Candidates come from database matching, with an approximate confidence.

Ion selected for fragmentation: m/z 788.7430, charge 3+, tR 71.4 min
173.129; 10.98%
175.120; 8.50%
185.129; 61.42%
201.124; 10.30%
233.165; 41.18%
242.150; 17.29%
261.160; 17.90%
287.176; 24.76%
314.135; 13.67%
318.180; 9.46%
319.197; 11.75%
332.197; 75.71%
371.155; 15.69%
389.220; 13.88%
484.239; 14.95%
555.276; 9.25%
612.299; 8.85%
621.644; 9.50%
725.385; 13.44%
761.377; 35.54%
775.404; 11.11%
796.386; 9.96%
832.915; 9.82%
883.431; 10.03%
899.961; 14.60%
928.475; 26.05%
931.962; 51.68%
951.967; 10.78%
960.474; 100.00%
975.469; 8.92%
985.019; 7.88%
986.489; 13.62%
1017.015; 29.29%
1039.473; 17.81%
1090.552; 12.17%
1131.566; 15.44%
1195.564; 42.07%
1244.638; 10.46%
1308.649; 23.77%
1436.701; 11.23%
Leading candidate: ALFLGPTDIQLGVNESM[Oxidation]KDTAK (0.99)
Modified residues: oxidation on M17; Error: +1.2 ppm; Explained intensity: 81%; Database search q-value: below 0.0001; Measured neutral mass: 2363.207 Da
Peak assignments: 319.197: y3 | 796.386: y7 | 1039.473: y9 | 1195.564: y11 | 1308.649: y12 | 1436.701: y13 | 775.404: y14 2+ | 832.915: y15 2+ | 883.431: y16 2+ | 931.962: y17 2+ | 960.474: y18 2+ | 1017.015: y19 2+ | 1090.552: y20 2+ | 185.129: b2 | 332.197: b3 | 201.124: y2-NH3 | 975.469: y9-CH4SO | 1131.566: y11-CH4SO | 899.961: y17-CH4SO 2+ | 928.475: y18-CH4SO 2+ | 951.967: y18-NH3 2+ | 985.019: y19-CH4SO 2+ | 233.165: LF-CO internal | 242.150: IQ internal | 261.160: LF internal | 314.135: PTD internal | 318.180: FLG internal | 371.155: GPTD internal | 555.276: PTDIQ internal

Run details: The analysed material came from Ectocarpus siliculosus. Experimental condition: strain: Ec32; material: histones from isolated nuclei; extract: acid-extracted histones, SDS-PAGE gel band, protease digest. Protein digestion was performed with trypsin. Fragmentation was carried out by HCD, with Q Exactive HF-X as the instrument.